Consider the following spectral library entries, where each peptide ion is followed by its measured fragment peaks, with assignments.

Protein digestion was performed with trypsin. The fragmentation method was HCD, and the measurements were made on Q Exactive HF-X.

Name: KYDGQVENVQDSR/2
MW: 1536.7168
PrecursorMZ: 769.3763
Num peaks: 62
101.109 7 a1
124.218 3
129.104 65
136.064 4
136.077 7 imm Y
136.968 3
175.121 9 y1
179.596 3
199.110 5
217.674 6
247.148 6
250.096 7
262.154 100 y2
264.176 3 a2
272.175 38
274.160 4 b2-18
275.142 5 b2-17
277.235 3
284.142 4
292.168 15 b2
300.943 14
301.118 4 int(DGQ)
340.600 3
362.288 3
377.185 7 y3
389.189 6 b3-18
407.197 32 b3
417.375 7
417.434 5
422.077 5
481.247 3
505.241 14 y4
518.106 5
564.281 4 a5
566.289 6 y10^2
575.254 5 b5-17
592.281 5 b5
604.313 6 y5
646.339 3
663.346 5
674.320 4 b6-17
691.351 11 b6
705.330 7 y12^2
718.360 14 y6
737.532 3
751.353 4
751.856 4
752.355 5
760.360 14 parent-18^2
760.863 37 parent-17^2
820.392 5 b7
847.400 35 y7
946.475 29 y8
1016.427 3
1033.494 5 b9
1074.526 6 y9
1131.557 40 y10
1158.916 3
1246.580 41 y11
1267.504 12
1276.592 26 b11
1409.641 26 y12
Est. probability: 99%

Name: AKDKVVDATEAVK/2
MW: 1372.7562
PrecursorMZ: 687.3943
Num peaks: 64
129.104 100 y1-18
130.088 16 y1-17
136.077 36
147.115 44 y1
175.121 8
200.142 32 b2
217.554 7
226.122 11
232.144 21
235.147 54
244.132 18 int(KD)
246.184 14 y2
263.142 35
272.129 8
300.943 12
315.171 27 b3
317.221 13 y3
332.151 7
334.181 15
361.189 9
443.266 27 b4
474.276 8
474.674 7
500.258 7
520.261 8
524.323 16 b5-18
529.285 14 b10^2
530.313 11 y10^2
542.336 28 b5
555.275 9
555.772 30
561.309 10
564.810 18 b11^2
587.827 23 y11^2
614.342 7 b12^2
618.352 22 y6
634.263 11
637.305 28
638.320 15
638.823 35
641.408 15 b6
643.261 17
651.877 14 y12^2
652.271 25
661.265 22
661.759 16
669.312 11
678.394 12 parent-18^2
678.884 8 parent-17^2
733.383 31 y7
756.437 13 b7
832.451 69 y8
853.440 7
931.520 53 y9
968.460 14
1039.509 19
1057.565 9 b10
1059.618 19 y10
1109.540 12
1110.542 42
1128.613 18 b11
1174.648 34 y11
1226.575 8
1227.669 14 b12
Est. probability: 99%